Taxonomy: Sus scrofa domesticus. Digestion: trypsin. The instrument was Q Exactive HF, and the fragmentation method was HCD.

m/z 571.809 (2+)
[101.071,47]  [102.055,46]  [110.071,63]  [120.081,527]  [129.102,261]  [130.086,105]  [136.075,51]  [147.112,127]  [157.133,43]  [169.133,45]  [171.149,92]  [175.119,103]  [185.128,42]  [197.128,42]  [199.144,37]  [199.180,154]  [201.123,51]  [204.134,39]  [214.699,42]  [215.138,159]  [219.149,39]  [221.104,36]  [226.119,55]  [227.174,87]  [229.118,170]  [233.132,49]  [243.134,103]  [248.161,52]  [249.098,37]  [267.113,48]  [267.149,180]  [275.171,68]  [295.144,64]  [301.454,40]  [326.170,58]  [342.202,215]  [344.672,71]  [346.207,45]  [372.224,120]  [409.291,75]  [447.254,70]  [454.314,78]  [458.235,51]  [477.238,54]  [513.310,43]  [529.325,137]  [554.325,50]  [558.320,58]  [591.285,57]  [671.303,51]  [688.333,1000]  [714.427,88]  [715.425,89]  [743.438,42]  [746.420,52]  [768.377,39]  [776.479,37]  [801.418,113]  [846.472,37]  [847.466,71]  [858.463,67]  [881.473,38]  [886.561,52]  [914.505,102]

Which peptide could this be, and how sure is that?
{"LDIIPNSGGTR": "99%"}

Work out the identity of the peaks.
y1 = 175.119, a2 = 201.123, b2 = 229.118, b3 = 342.202, y7^2 = 344.672, y5 = 477.238, y6 = 591.285, y7-17 = 671.303, y7 = 688.333, y8 = 801.418, y9 = 914.505

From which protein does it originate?
N-myc downstream regulated 1 (NDRG1, A0A0B8RSJ1), residues 362 to 372.

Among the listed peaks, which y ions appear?
y1, y5, y6, y7, y8 and y9.

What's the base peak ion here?
Peak at m/z 688.333, assigned y7: the last 7 residues (PNSGGTR), charge 1+.

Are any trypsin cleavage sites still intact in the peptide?
No.